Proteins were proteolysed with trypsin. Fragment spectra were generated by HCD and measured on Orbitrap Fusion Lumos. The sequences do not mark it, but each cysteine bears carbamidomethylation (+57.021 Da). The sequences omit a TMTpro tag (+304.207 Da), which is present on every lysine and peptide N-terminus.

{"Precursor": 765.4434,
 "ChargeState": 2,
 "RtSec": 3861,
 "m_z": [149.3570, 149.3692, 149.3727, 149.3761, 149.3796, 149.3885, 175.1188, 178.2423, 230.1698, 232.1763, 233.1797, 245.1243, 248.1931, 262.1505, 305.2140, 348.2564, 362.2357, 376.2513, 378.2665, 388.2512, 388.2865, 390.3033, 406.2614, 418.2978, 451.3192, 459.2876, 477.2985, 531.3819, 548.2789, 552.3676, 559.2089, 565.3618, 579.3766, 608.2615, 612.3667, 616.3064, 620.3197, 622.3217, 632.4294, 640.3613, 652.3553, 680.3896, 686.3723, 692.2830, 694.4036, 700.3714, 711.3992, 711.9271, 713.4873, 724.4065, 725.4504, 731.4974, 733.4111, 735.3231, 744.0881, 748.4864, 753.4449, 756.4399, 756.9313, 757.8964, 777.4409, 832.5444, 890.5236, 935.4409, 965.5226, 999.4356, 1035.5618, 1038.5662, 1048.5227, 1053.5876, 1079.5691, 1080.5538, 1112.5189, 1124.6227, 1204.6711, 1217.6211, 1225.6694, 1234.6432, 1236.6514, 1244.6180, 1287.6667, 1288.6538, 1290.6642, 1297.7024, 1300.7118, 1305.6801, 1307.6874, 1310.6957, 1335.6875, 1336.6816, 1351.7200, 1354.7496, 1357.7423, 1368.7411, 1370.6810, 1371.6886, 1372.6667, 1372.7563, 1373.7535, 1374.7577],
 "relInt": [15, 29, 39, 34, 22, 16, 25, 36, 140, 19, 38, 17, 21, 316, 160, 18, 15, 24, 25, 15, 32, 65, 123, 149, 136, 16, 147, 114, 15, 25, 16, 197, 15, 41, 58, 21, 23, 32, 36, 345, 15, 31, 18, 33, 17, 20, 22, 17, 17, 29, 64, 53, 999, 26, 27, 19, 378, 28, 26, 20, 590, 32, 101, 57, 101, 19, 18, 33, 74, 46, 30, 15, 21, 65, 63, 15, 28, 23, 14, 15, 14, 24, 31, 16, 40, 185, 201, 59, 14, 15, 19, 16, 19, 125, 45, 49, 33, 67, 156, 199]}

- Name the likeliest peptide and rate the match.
  TAYLPDNK - 99%

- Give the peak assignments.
  y4+ at 777.4409; b4+ at 753.4449; b3+ at 640.3613; y2+ at 565.3618; whole tag at 305.2140; b2+ at 477.2985; y1+ at 451.3192; b1+ at 406.2614; b6+ at 965.5226; y5+ at 890.5236; y7+ at 1124.6227; a4+ at 725.4504; a3+ at 612.3667; y6+ at 1053.5876; y3+ at 680.3896; b7+ at 1079.5691; precursor-H2O++ at 756.4399; precursor-NH3++ at 756.9313; a1+ at 378.2665; b2-H2O+ at 459.2876